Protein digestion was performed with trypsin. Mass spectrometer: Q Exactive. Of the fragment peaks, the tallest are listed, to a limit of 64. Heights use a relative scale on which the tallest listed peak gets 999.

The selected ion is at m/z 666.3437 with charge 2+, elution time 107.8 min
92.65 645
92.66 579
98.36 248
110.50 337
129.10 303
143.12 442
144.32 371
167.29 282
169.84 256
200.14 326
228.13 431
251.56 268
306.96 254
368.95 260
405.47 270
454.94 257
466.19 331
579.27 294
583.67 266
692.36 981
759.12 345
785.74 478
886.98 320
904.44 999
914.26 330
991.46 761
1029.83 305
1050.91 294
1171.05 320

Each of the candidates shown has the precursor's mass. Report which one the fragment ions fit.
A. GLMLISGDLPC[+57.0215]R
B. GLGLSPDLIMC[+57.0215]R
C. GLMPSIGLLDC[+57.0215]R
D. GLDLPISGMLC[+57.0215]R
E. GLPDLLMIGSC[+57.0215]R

B; GLGLSPDLIMC[+57.0215]R. The number of matched b and y ions is 0 for A, 6 for B, 0 for C, 1 for D and 0 for E.

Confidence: confident
Ions assigned: 143.12 a2, 200.14 a3, 228.13 b3, 466.19 y3, 579.27 y4, 692.36 y5, 904.44 y7, 991.46 y8